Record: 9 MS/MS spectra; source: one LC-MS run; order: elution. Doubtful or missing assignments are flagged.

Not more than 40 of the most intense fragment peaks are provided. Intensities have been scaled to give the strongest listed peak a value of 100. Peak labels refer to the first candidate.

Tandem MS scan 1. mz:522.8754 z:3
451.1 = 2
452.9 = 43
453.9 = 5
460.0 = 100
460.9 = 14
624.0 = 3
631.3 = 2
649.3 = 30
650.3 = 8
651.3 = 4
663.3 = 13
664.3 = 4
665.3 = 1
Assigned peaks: {"460.0": "y7++", "624.0": "y11++", "649.3": "b6", "650.3": "b6 13C"}
Top hit: C[Carbamidomethyl]C[Carbamidomethyl]AAADPHEC[Propionamide]YAK
Reliability: 35%
Close rivals: something unlisted 65%

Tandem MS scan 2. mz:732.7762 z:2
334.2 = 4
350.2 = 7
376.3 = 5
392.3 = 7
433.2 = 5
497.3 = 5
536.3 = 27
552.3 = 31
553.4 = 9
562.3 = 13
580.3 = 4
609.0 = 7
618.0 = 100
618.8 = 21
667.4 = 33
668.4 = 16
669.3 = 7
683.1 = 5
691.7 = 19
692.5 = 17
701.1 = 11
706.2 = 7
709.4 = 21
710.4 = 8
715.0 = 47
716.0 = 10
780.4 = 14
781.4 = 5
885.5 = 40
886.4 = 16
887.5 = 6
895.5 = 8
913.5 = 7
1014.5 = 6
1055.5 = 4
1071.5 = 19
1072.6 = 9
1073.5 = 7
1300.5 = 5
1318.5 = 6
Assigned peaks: {"392.3": "y3", "552.3": "y4", "667.4": "y5", "885.5": "y7", "1014.5": "y8", "1071.5": "y9", "536.3": "y9++", "618.0": "y10++", "580.3": "b5", "913.5": "b8", "1073.5": "b9", "376.3": "b3-H2O", "433.2": "b4-H2O", "562.3": "b5-H2O", "709.4": "b6-H2O", "780.4": "b7-H2O", "895.5": "b8-H2O", "1055.5": "b9-H2O", "1300.5": "b11-H2O", "553.4": "y4 13C", "781.4": "b7-H2O 13C", "886.4": "y7 13C", "1072.6": "y9 13C"}
Top hit: ETYGEM[Oxidation]ADC[Carbamidomethyl]C[Propionamide]AK
Reliability: 75%
Close rivals: something unlisted 25%

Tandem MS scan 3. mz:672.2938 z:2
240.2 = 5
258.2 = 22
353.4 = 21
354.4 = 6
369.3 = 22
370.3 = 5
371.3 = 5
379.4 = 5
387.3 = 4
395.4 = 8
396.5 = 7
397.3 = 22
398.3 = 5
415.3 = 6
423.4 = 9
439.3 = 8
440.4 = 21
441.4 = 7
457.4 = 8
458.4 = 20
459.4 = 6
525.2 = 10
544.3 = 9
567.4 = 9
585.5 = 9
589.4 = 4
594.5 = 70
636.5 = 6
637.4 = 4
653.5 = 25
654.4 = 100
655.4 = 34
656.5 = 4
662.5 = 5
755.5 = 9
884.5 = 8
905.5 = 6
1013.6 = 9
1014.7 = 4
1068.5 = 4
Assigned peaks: {"439.3": "y3", "567.4": "y5", "654.4": "y6", "755.5": "y7", "884.5": "y8", "1013.6": "y9", "594.5": "y10++", "589.4": "b5", "905.5": "b9", "1068.5": "b10", "258.2": "y2-H2O", "636.5": "y6-H2O", "369.3": "y7-H2O++", "585.5": "y10-H2O++", "655.4": "y6 13C", "1014.7": "y9 13C"}
Top hit: GVC[Propionamide]EETSGAYEK
Reliability: 90%
Chemical formula: C55H86N14O23S

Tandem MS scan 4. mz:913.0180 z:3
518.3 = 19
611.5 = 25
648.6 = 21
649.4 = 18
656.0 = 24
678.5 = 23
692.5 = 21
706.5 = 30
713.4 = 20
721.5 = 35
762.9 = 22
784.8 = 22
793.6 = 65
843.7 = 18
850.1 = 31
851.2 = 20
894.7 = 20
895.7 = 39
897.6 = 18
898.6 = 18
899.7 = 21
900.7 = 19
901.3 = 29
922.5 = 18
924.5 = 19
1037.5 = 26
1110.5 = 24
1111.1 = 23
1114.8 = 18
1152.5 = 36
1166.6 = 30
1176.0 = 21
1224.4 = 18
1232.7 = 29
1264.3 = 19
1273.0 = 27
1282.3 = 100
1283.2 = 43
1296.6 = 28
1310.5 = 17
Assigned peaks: {"518.3": "y4", "678.5": "y5", "1037.5": "y8", "1152.5": "y9", "1296.6": "y11", "706.5": "y12++", "762.9": "y13++", "850.1": "y14++", "1114.8": "y19++", "924.5": "b8", "721.5": "b12++", "793.6": "b14++", "1110.5": "b19++", "1232.7": "b21++", "1282.3": "b22++"}
Top hit: HLVC[Carbamidomethyl]NGDQDC[Propionamide]LDGSDEDDC[Carbamidomethyl]EDVR
Reliability: 75%
Close rivals: something unlisted 25%

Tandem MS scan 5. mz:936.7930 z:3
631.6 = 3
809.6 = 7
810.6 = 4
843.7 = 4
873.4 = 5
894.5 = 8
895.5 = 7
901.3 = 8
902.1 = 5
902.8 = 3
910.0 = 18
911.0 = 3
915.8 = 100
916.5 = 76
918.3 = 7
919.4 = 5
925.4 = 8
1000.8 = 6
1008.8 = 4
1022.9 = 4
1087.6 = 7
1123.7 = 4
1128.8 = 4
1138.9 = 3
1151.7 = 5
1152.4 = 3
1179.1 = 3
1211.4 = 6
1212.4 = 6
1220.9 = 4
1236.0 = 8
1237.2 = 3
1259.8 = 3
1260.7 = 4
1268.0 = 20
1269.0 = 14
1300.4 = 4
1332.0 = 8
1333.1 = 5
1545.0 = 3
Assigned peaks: {"894.5": "y7", "1008.8": "y8", "1123.7": "y9", "1260.7": "y10", "1000.8": "y16++", "1220.9": "y20++", "809.6": "b7", "843.7": "b14++", "901.3": "b15++", "1268.0": "b21++", "1332.0": "b22++", "810.6": "b7 13C"}
Top hit: LVRPEVDVM[Oxidation]C[Propionamide]TAFHDNEETFLKK
Reliability: 35%
Close rivals: something unlisted 65%

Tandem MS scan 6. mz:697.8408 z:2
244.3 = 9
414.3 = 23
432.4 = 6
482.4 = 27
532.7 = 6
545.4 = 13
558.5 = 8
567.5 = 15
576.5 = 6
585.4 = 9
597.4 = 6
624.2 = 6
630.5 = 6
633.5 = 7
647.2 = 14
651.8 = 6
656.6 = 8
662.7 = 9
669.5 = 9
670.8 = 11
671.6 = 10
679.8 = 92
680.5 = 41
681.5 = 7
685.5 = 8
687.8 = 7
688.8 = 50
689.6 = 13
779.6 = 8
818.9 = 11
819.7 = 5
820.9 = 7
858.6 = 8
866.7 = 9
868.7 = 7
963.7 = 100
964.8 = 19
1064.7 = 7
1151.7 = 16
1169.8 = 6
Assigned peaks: {"482.4": "y4", "656.6": "y5", "866.7": "y7", "963.7": "y8", "1064.7": "y9", "1151.7": "y10", "576.5": "y10++", "669.5": "y11++", "244.3": "b2", "432.4": "b4", "567.5": "y10-H2O++", "414.3": "b4-H2O", "688.8": "precursor-H2O++", "964.8": "y8 13C"}
Top hit: GWSTPPIC[Propionamide]SFTK
Reliability: 60%
Close rivals: something unlisted 40%

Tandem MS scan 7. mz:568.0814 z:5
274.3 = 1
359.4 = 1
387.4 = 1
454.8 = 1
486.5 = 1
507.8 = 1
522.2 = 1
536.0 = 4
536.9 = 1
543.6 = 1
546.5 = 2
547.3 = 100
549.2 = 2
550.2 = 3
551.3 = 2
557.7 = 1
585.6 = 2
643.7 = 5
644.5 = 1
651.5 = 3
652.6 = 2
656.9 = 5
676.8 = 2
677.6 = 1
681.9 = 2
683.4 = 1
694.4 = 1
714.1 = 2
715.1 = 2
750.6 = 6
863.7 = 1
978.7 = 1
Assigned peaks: no ion series assigned
Top hit: no peptide assigned

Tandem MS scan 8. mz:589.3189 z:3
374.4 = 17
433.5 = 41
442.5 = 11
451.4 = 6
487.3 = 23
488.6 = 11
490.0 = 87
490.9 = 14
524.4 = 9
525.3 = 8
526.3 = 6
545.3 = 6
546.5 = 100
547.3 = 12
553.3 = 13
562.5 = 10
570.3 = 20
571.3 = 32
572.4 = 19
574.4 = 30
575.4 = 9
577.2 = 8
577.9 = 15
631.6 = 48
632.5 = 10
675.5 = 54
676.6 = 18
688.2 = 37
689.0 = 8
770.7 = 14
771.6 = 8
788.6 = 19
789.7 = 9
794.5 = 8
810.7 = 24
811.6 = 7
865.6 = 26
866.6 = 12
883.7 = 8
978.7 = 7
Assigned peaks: {"374.4": "y3", "574.4": "y5", "675.5": "y6", "788.6": "y7", "451.4": "y8++", "794.5": "b7", "865.6": "b8", "433.5": "b8++", "978.7": "b9", "490.0": "b9++", "546.5": "b10++", "810.7": "b15++", "770.7": "y7-H2O", "883.7": "y8-H2O", "442.5": "y8-H2O++", "688.2": "b13-H2O++", "631.6": "b12-H2O++ or b6", "575.4": "y5 13C", "676.6": "y6 13C", "771.6": "y7-H2O 13C", "789.7": "y7 13C", "866.6": "b8 13C"}
Top hit: M[Oxidation]VET[Dehydrated]TAYALLTSLNLK
Reliability: 35%
Close rivals: M[Oxidation]VETT[Dehydrated]AYALLTSLNLK 30%; M[Oxidation]VE[Dehydrated]TTAYALLTSLNLK 20%

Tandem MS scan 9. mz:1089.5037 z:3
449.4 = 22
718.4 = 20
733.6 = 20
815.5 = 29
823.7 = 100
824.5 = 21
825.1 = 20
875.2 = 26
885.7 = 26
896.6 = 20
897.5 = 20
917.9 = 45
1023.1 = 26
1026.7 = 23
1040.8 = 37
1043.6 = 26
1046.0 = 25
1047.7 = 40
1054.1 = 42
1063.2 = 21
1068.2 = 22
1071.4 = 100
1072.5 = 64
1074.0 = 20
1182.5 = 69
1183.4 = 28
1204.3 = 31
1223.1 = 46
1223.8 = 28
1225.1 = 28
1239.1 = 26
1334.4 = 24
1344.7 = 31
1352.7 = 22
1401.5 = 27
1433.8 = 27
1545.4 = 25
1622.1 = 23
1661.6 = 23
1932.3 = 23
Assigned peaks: {"733.6": "y6", "896.6": "y7", "1043.6": "y8", "823.7": "y13++", "917.9": "y15++", "1023.1": "y17++", "1182.5": "y20++", "1239.1": "y21++", "1352.7": "y23++", "1047.7": "b20++"}
Top hit: TAGYGINILGM[Oxidation]DPLSTPFDN[Deamidated]EFYNGLC[Carbamidomethyl]NR
Reliability: 45%
Close rivals: TAGYGINILGM[Oxidation]DPLSTPFDNEFYN[Deamidated]GLC[Carbamidomethyl]NR 5%; something unlisted 50%

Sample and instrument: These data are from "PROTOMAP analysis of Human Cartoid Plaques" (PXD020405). The specimen is from Homo sapiens. 100 µg protein extract separated on 10% SDS-PAGE; each lane cut into 22 bands, in-gel trypsin digestion; label-free LC-MS/MS on LTQ or LTQ Orbitrap Velos. Recorded for this sample: material: carotid atherosclerotic plaque tissue; clinical group: carotid atherosclerosis; method: SDS-PAGE in-gel tryptic digest, label-free LC-MS/MS; fraction: gel band 160701145910. The digest was prepared with trypsin. Which fragmentation method? CID. Fragment masses are of low resolution, good to about 0.5 m/z.